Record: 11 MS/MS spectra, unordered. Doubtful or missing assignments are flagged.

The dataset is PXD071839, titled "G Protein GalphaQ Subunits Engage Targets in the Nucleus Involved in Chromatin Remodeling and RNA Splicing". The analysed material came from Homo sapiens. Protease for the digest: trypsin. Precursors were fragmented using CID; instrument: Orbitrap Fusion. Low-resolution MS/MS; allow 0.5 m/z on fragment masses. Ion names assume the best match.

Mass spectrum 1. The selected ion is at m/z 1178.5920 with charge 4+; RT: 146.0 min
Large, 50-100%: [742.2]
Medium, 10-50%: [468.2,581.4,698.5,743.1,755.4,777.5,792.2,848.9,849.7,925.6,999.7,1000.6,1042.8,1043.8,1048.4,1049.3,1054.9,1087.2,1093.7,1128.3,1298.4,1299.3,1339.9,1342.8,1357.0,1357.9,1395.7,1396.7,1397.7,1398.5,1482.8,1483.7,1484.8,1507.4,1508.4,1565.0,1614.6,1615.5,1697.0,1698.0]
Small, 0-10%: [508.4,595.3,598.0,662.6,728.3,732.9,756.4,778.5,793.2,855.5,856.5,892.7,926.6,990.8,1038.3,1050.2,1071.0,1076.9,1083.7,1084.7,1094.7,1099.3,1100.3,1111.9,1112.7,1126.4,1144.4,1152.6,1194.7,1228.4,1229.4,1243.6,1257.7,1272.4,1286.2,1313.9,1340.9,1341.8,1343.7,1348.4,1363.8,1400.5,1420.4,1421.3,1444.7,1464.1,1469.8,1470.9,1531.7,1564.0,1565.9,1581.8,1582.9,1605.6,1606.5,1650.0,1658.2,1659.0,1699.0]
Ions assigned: y2 508.4; y3 595.3; y4 755.4; y6 925.6; y10 1395.7; y10(2+) 698.5; y11 1482.8; y11(2+) 742.2; y12 1581.8; y16(2+) 999.7; y19(2+) 1128.3; y22(2+) 1313.9; y25(2+) 1464.1; b1 468.2; b2 581.4; b4 777.5; b7 1093.7; b8 1194.7; b9 1341.8; b10 1469.8; b12 1697.0; y4 isotope 756.4; b4 isotope 778.5; y6 isotope 926.6; b7 isotope 1094.7; y10 isotope 1396.7; b10 isotope 1470.9; y11 isotope 1483.7; y12 isotope 1582.9; b12 isotope 1698.0
Candidate peptides: {"[TMTpro]-YLPVGC[Carbamidomethyl]VTFQNISSN[Deamidated]VLEESAVSDDVVSPDEEGIC[Carbamidomethyl]SGK[TMTpro] at M+1": "uncertain", "[TMTpro]-YLPVGC[Carbamidomethyl]VTFQNISSNVLEESAVSDDVVSPDEEGIC[Carbamidomethyl]SGK[TMTpro] at M+2": "outside chance", "[TMTpro]-YLPVGC[Carbamidomethyl]VTFQN[Deamidated]ISSNVLEESAVSDDVVSPDEEGIC[Carbamidomethyl]SGK[TMTpro] at M+1": "outside chance"}
Source protein: Dedicator of cytokinesis protein 7 (DOCK7, Q96N67)

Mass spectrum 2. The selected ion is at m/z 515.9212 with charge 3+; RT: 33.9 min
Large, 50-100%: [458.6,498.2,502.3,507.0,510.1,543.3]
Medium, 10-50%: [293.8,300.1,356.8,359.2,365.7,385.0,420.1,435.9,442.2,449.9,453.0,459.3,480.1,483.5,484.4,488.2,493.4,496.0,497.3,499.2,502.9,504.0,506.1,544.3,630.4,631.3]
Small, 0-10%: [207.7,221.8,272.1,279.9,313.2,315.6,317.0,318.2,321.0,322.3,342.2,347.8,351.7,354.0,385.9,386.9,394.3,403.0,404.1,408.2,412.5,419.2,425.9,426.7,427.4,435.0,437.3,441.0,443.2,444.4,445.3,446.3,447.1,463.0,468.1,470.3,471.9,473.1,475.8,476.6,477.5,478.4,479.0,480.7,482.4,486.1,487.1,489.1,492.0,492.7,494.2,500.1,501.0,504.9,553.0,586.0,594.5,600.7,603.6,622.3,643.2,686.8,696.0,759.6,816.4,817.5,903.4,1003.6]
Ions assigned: y3 359.2; y4 446.3; y5 543.3; y6 630.4; y8 816.4; y9 903.4; b1 442.2; b3(2+) 293.8; b4(2+) 322.3; b5(2+) 365.7; b6(2+) 394.3; b7(2+) 458.6; b8 1003.6; b8(2+) 502.3; b7-18(2+) 449.9; b8-18(2+) 493.4; precursor-18(3+) 510.1; y5 isotope 544.3; y6 isotope 631.3; y8 isotope 817.5
Candidate peptides: {"[TMTpro]-HGSGSGQ[Deamidated]SPSPSR": "secure"}
Monoisotopic mass: 1544.7504 Da | Source protein: Hornerin (HRNR, Q86YZ3) | Order taken from the database: G2-S3, P11-R13

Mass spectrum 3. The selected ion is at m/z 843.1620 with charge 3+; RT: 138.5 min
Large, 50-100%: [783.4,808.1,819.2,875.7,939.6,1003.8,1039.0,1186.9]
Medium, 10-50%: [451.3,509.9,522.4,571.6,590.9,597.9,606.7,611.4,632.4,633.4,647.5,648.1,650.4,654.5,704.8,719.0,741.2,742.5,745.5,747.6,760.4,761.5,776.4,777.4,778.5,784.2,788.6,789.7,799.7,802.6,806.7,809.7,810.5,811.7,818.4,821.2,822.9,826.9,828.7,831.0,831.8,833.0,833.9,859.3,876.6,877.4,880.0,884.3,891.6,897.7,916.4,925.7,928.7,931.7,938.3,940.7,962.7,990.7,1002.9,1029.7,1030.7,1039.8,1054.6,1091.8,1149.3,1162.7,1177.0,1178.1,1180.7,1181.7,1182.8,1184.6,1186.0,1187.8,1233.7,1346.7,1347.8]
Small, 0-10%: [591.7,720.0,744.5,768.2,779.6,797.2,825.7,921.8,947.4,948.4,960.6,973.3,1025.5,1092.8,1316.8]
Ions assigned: y1 451.3; y2 522.4; y3 650.4; y4 778.5; y5 891.6; y6 962.7; y13(2+) 1054.6; b7(2+) 719.0; b8(2+) 783.4; b9(2+) 819.2; b10(2+) 875.7; b11(2+) 939.6; b12(2+) 1003.8; b13(2+) 1039.0; y3-18 632.4; y4 isotope 779.6
Candidate peptides: {"[TMTpro]-N[Deamidated]K[TMTpro]LNDLEEALQQAK[TMTpro]": "probable", "[TMTpro]-NK[TMTpro]LN[Deamidated]DLEEALQQAK[TMTpro]": "outside chance"}
Monoisotopic mass: 2526.4475 Da | Source protein: Keratin, type II cytoskeletal 2 epidermal (KRT2, P35908) | Order taken from the database: K2-E7

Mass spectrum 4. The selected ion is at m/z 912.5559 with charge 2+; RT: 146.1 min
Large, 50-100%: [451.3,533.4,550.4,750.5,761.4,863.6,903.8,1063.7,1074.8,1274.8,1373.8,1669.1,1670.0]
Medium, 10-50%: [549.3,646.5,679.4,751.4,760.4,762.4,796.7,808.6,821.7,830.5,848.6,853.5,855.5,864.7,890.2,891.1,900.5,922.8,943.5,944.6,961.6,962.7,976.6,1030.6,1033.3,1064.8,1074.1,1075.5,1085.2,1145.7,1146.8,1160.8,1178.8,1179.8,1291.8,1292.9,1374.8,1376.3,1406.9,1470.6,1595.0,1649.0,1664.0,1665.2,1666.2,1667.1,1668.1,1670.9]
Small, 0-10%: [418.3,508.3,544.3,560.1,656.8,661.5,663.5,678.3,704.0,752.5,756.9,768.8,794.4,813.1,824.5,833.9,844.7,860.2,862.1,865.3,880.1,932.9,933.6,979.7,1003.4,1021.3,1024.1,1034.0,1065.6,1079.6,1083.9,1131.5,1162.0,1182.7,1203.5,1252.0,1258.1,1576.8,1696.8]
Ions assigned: y1 451.3; y2 550.4; y3 679.4; y4 750.5; y5 863.6; y6 976.6; y7 1063.7; y8 1178.8; y9 1291.8; y10 1406.9; y10(2+) 704.0; b1 418.3; b2 533.4; b4 761.4; b5 848.6; b6 961.6; b7 1074.8; b8 1145.7; b9 1274.8; b10 1373.8; y3-18 661.5; b5-18 830.5; b6-18 943.5; a6 933.6; b3 or y9(2+) 646.5; precursor-18(2+) 903.8; y4 isotope 751.4; b4 isotope 762.4; y5 isotope 864.7; b6-18 isotope 944.6; b6 isotope 962.7; y7 isotope 1064.8; b8 isotope 1146.8; y8 isotope 1179.8; y9 isotope 1292.9; b10 isotope 1374.8
Candidate peptides: {"[TMTpro]-LDLDSIIAEVK[TMTpro]": "secure"}
Monoisotopic mass: 1823.0901 Da | Termini: one end was not made by the enzyme | Order taken from the database: none

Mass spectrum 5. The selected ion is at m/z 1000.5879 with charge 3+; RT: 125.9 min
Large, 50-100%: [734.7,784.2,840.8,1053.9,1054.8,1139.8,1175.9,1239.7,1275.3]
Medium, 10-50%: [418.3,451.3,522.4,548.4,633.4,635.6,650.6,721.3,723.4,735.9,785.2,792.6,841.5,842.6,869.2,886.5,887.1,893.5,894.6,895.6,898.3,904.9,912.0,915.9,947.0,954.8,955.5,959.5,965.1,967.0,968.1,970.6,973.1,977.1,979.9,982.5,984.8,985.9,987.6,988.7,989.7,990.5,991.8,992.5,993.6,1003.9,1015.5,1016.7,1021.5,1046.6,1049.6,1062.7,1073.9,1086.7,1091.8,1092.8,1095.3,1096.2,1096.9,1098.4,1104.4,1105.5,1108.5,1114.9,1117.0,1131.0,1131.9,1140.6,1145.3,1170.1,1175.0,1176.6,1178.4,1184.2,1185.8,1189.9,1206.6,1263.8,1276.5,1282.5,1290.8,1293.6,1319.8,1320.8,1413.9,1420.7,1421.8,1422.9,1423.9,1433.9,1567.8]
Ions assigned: y1 451.3; y2 522.4; y3 650.6; y4 721.3; y5 792.6; y6 893.5; y7 992.5; y8 1091.8; y9 1206.6; y10 1263.8; y11 1320.8; y12 1433.9; y19(2+) 1290.8; b3 1015.5; b7(2+) 734.7; b8(2+) 784.2; b9(2+) 840.8; b10(2+) 869.2; b14(2+) 1053.9; b17(2+) 1175.9; b18(2+) 1239.7; b19(2+) 1275.3; y3-17 633.4; a3 987.6; y7 isotope 993.6; y8 isotope 1092.8
Candidate peptides: {"[TMTpro]-DK[TMTpro]YPNLQVIGGN[Deamidated]VVTAAQAK[TMTpro]": "favoured", "[TMTpro]-DK[TMTpro]YPN[Deamidated]LQVIGGNVVTAAQAK[TMTpro]": "outside chance"}
Source protein: Inosine-5'-monophosphate dehydrogenase 2 (IMPDH2, P12268)

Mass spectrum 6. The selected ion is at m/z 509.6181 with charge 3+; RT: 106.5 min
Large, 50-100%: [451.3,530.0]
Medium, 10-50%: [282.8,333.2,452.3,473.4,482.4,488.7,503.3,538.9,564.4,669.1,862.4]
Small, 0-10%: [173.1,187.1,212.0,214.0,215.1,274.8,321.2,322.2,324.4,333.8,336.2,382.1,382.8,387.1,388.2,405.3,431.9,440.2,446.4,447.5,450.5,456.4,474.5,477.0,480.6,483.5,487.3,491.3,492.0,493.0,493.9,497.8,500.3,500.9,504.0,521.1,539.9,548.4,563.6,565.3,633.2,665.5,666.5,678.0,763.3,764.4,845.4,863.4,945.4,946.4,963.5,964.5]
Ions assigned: y1 451.3; y2 564.4; y2(2+) 282.8; y3 665.5; y3(2+) 333.2; y9(2+) 678.0; b7 763.3; b8 862.4; b8(2+) 431.9; b9 963.5; b9(2+) 482.4; b10(2+) 538.9; y9-18(2+) 669.1; b9-18 945.4; b9-18(2+) 473.4; b10-18(2+) 530.0; y1 isotope 452.3; y2 isotope 565.3; y3 isotope 666.5; b7 isotope 764.4; b8 isotope 863.4; b9 isotope 964.5
Candidate peptides: {"TAAENEFVTLK[TMTpro]": "secure"}
Monoisotopic mass: 1525.8313 Da | Order taken from the database: T1-A2, A3-F7

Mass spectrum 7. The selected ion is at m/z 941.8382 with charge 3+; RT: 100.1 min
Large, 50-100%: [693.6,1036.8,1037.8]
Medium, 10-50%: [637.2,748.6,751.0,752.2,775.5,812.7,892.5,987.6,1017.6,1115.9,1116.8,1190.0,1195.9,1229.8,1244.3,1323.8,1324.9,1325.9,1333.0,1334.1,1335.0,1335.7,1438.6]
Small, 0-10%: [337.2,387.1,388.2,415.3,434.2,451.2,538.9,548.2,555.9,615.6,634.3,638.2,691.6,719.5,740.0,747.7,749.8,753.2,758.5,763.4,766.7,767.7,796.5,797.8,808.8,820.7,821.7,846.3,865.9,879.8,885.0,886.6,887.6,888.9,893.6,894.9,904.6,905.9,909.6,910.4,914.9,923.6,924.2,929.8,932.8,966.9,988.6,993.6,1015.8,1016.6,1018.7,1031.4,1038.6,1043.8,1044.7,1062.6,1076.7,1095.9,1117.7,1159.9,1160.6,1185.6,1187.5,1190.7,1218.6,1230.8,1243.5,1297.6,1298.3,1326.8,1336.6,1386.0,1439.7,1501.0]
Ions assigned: y4 775.5; y4(2+) 388.2; y5 904.6; y6 1017.6; y7 1116.8; y8 1229.8; y10 1386.0; y10(2+) 693.6; y11 1501.0; y11(2+) 751.0; y16(2+) 1031.4; y19(2+) 1195.9; b3 634.3; b4 763.4; b5 892.5; b6 993.6; b10 1438.6; b11(2+) 748.6; y5-18 886.6; b5 isotope 893.6; y6 isotope 1018.7; y7 isotope 1117.7; y8 isotope 1230.8; b10 isotope 1439.7
Candidate peptides: {"[TMTpro]-EAEEETTNDN[Deamidated]GVLVLEPARK[TMTpro]": "secure"}
Monoisotopic mass: 2822.4795 Da | Source protein: Cell surface glycoprotein MUC18 (MCAM, P43121) | Order taken from the database: A2-E3, T7-D9, P17-K20

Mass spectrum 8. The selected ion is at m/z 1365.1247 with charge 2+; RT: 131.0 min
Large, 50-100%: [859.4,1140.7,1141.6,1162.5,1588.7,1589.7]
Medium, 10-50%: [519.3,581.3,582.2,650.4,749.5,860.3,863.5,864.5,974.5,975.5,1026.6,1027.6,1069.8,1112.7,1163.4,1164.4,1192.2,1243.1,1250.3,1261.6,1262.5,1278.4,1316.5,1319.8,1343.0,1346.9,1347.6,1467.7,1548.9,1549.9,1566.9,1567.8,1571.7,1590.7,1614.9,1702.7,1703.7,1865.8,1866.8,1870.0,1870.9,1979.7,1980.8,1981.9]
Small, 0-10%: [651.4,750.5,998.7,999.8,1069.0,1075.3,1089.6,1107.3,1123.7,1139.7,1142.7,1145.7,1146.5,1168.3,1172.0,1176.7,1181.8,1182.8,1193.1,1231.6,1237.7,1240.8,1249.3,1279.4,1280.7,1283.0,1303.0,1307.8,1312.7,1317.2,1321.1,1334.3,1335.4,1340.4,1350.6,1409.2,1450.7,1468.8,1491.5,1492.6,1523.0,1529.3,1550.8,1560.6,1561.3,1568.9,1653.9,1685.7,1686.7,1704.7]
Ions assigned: y4 581.3; y6 859.4; y7 974.5; y8 1075.3; y9 1162.5; y10 1261.6; y12 1491.5; y13 1588.7; y14 1702.7; y15 1865.8; y16 1979.7; b2 519.3; b3 650.4; b4 749.5; b5 863.5; b6 1026.6; b7 1140.7; b8 1237.7; b10 1467.7; b11 1566.9; b12 1653.9; b14 1870.0; y13-17 1571.7; y14-17 1685.7; b7-17 1123.7; b10-17 1450.7; b11-18 1548.9; a6 998.7; a7 1112.7; y4 isotope 582.2; b3 isotope 651.4; b4 isotope 750.5; y6 isotope 860.3; b5 isotope 864.5; y7 isotope 975.5; b6 isotope 1027.6; b7 isotope 1141.6; y9 isotope 1163.4; y10 isotope 1262.5; b10 isotope 1468.8; b11-18 isotope 1549.9; b11 isotope 1567.8; y13 isotope 1589.7; y14 isotope 1703.7; y15 isotope 1866.8; b14 isotope 1870.9; y16 isotope 1980.8
Candidate peptides: {"[TMTpro]-TIMVNYNPETVSTDYDMC[Carbamidomethyl]DR at M+1": "probable"}
Monoisotopic mass: 2727.2151 Da | Source protein: Multifunctional protein CAD (CAD, P27708) | Order taken from the database: T1-I2, E9-T10, Y15-D16, M17-R20

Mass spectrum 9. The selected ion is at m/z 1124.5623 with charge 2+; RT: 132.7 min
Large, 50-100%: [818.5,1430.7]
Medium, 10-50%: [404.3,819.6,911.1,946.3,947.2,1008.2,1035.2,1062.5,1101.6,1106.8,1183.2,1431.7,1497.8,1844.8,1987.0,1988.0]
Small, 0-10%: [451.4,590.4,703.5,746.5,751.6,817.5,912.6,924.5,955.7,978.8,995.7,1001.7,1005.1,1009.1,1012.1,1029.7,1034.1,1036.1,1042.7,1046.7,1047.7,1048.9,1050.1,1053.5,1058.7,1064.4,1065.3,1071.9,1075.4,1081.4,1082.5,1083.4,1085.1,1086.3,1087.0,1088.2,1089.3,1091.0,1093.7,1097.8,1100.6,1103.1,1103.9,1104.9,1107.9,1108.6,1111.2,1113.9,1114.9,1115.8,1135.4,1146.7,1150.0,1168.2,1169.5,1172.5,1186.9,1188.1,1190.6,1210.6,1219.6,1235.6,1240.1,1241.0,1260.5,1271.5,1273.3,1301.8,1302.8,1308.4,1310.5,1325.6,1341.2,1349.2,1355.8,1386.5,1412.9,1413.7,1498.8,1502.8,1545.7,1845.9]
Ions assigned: y7 746.5; y11 1219.6; y13 1430.7; y14 1545.7; y16 1844.8; b1 404.3; b2 590.4; b3 703.5; b4 818.5; b6 1029.7; b10 1502.8; b15 1987.0; y13-17 1413.7; b9-18 1355.8; a6 1001.7; precursor-18(2+) 1115.8; b4 isotope 819.6; y13 isotope 1431.7; y16 isotope 1845.9; b15 isotope 1988.0
Candidate peptides: {"[TMTpro]-VWLDPNETNEIANAN[Deamidated]SR": "probable", "[TMTpro]-VWLDPNETNEIAN[Deamidated]ANSR": "outside chance"}
Monoisotopic mass: 2247.1092 Da | Source protein: Large ribosomal subunit protein eL19 (RPL19, P84098) | Order taken from the database: P5-N6, E7-E10, I11-N15, S16-R17

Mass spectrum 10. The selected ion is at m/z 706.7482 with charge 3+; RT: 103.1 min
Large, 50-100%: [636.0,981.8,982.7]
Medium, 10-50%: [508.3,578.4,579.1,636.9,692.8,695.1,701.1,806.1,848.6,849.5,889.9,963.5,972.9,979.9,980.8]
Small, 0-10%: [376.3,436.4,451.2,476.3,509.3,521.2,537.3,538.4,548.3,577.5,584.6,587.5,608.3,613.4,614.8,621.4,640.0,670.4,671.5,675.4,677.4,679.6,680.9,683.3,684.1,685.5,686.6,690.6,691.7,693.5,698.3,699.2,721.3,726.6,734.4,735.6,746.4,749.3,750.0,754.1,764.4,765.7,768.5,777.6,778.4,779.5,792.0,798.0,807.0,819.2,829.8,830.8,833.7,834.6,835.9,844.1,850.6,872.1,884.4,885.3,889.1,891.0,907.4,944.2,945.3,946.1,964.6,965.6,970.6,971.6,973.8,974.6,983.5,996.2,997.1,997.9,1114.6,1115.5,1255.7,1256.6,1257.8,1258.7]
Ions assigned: y1 451.2; y2 508.3; y3 621.4; y4 734.4; y5 848.6; y6 963.5; y10(2+) 872.1; b1 376.3; b3 608.3; b5(2+) 578.4; b6(2+) 636.0; b7(2+) 692.8; b8(2+) 749.3; b9(2+) 806.1; precursor-18(3+) 701.1; y2 isotope 509.3; y5 isotope 849.5; y6 isotope 964.6
Candidate peptides: {"[TMTpro]-AMTK[TMTpro]DN[Deamidated]NLLGK[TMTpro]": "probable", "[TMTpro]-AMTK[TMTpro]DNN[Deamidated]LLGK[TMTpro]": "outside chance"}
Monoisotopic mass: 2117.2336 Da | Order taken from the database: M2-T3, K4-D5

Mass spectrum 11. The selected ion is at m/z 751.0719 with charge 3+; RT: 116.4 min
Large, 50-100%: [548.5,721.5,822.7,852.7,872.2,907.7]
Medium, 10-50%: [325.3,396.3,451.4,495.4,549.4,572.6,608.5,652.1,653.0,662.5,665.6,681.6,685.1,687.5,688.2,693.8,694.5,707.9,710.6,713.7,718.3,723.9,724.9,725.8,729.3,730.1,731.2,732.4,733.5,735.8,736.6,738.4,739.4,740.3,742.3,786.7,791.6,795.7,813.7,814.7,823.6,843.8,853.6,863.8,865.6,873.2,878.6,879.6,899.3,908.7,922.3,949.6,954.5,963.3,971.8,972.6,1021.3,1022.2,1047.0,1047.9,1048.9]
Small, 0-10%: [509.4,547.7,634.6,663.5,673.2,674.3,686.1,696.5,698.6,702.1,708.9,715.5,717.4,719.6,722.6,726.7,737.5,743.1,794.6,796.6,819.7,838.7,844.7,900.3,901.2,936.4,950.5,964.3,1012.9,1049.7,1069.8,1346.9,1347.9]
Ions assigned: y1 451.4; y2 548.5; y3 662.5; y4 791.6; y5 878.6; y6 949.6; y9(2+) 665.6; y12(2+) 822.7; y13(2+) 872.2; y14(2+) 907.7; y15(2+) 971.8; y16(2+) 1021.3; y17(2+) 1069.8; y17(3+) 713.7; b5 509.4; b6 608.5; b7 794.6; b8 865.6; b12(2+) 652.1; b13(2+) 687.5; b15(2+) 795.7; b16(2+) 852.7; b17(2+) 901.2; y2 isotope 549.4; y3 isotope 663.5; y5 isotope 879.6; y6 isotope 950.5
Candidate peptides: {"IPVQAVWAGWGHASENPK[TMTpro]": "secure"}
Monoisotopic mass: 2250.1870 Da | Order taken from the database: W10-H12